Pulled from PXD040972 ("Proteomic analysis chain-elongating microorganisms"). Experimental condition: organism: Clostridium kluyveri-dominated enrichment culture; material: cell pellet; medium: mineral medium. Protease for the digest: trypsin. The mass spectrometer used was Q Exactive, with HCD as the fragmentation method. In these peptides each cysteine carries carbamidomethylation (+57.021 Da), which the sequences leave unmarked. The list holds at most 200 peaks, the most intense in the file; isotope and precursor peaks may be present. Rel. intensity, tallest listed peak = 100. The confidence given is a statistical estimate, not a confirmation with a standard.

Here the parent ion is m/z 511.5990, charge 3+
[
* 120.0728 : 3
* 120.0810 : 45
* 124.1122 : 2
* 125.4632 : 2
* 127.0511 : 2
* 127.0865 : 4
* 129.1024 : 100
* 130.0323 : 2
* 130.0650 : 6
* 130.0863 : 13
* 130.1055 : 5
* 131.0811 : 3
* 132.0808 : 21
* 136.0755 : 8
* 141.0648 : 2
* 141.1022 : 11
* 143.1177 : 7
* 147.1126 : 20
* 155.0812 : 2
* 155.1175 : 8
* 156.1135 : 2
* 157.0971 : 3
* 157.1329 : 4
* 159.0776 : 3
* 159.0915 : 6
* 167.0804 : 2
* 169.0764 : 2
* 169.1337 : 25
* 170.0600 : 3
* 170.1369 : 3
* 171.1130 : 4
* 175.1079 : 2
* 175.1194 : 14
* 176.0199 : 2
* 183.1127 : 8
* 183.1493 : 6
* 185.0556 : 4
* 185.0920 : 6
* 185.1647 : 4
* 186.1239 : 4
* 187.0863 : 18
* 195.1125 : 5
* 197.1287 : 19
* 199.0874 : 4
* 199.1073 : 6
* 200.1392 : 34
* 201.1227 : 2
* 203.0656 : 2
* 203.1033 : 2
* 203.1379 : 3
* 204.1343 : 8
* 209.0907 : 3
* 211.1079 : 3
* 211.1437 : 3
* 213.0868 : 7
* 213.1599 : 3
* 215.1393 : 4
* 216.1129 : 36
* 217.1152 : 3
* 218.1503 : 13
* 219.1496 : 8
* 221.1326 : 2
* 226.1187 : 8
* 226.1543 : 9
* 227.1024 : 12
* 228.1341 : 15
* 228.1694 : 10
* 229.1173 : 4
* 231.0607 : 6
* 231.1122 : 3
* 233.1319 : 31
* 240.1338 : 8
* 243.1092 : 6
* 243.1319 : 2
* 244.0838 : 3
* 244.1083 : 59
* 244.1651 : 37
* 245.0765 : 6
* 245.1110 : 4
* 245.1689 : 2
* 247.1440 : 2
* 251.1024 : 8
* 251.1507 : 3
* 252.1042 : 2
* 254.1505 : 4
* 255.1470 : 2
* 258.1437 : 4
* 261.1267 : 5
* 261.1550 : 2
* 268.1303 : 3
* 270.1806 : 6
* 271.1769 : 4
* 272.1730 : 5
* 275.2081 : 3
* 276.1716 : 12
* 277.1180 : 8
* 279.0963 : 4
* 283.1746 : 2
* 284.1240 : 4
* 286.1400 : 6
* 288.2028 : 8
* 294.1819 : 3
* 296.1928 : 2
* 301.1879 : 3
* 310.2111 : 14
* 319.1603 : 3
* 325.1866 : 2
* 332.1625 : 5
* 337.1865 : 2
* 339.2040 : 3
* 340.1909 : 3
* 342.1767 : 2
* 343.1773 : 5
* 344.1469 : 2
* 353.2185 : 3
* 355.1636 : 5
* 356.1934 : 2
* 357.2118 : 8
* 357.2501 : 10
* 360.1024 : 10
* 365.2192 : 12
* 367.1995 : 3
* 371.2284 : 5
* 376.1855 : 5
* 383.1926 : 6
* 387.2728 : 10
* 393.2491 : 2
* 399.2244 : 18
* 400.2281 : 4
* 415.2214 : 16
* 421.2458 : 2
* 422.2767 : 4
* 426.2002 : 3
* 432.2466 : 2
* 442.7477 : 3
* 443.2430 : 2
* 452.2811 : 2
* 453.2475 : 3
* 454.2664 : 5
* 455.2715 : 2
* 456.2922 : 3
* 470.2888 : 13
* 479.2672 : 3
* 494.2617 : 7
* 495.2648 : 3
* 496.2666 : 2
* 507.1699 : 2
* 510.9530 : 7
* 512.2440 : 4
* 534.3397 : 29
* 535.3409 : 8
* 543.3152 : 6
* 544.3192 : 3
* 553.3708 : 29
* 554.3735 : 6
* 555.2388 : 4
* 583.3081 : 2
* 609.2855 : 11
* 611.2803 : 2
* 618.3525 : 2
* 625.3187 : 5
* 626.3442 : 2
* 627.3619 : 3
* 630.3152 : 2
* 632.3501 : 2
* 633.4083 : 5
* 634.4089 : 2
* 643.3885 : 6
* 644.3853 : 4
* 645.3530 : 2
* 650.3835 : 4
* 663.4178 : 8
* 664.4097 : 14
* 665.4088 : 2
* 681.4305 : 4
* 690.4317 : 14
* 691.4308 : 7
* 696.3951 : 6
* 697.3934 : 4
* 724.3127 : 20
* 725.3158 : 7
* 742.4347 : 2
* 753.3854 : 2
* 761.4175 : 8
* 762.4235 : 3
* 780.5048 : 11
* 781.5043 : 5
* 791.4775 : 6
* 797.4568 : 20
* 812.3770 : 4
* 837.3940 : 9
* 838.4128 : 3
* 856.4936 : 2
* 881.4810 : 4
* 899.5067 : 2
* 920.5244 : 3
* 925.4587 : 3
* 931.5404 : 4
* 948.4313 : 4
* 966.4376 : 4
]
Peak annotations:
- F immonium, 120.08
- y1-H2O, 129.10
- y1-NH3, 130.09
- y1, 147.11
- y3^2, 183.11
- y2-H2O, 200.14
- y2-NH3, 201.12
- b2-NH3, 211.14
- y2, 218.15
- b2, 228.17
- b3-H2O, 339.20
- b3-NH3, 340.19
- b3, 357.21
- y3, 365.22
- b4-H2O, 452.28
- b4, 470.29
- y4, 494.26
- y4 13C, 495.26
- y4 13C2, 496.27
- y5, 609.29
- b6, 696.40
- b6 13C, 697.39
- y6, 724.31
- y6 13C, 725.32
- b7-H2O, 791.48
- y7, 837.39
- y8-H2O, 948.43
- y8, 966.44
Best match: VKEIPELDDEFAK (0.99)
Modifications: none
Formula: C69H109N15O24
Calculated monoisotopic mass: 1531.7770 Da
Precursor error: -1.2 ppm
Bonds covered: 11 of 12
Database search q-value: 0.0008
Precursor neutral mass: 1531.775 Da
Residues whose order the peaks leave open: V1-K2